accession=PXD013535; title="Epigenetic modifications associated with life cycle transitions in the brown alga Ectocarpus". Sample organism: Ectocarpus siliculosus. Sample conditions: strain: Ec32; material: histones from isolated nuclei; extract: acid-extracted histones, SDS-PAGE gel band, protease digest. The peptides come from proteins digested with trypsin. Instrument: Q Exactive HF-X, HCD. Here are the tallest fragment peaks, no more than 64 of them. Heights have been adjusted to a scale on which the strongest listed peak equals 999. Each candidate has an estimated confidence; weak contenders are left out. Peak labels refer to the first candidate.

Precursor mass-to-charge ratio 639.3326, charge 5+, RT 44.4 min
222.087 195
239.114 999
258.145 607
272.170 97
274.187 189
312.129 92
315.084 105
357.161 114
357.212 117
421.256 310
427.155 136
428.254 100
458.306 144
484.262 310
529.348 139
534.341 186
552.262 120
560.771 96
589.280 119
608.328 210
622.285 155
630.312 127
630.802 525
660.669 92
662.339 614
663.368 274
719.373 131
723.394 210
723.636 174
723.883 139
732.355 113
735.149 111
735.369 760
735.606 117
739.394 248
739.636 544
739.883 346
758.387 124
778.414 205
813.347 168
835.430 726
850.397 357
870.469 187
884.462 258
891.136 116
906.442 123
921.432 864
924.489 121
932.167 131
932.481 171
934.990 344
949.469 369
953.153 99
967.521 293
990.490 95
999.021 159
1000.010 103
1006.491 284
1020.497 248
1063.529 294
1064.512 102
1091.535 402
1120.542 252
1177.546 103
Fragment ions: 274.187 is y2, 458.306 is y4, 529.348 is y5, 884.462 is y16^2, 934.990 is y17^2, 999.021 is y18^2, 891.136 is y24^3, 953.153 is y26^3, 239.114 is b2, 990.490 is y18-17^2
Putative peptide: THPSVSQAIM(+15.99)KQTGGTNYRPDLQHAALVR
Match confidence: 0.90
Mods: oxidation on M10 | Formula: C136H222N44O43S | Mass error: +0.3 ppm | Intensity explained: 16% | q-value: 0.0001 | Source protein: 60S ribosomal protein L28, putative (Esi_0168_0020, D8LGI5) | Residues: 98-126 | Organism: Ectocarpus siliculosus | Neutral mass: 3191.627 Da | Residues whose order the peaks leave open: T1-H2, S4-V5, S6-K11, G14-H24, A26-L27, V28-R29
Probably co-isolated: SVAVADPDGYGVK/2 at m/z 639.32, with 258.145 is b3, 357.212 is b4, 735.369 is y7, 850.397 is y8, 921.432 is y9, 1020.497 is y10, 1091.535 is y11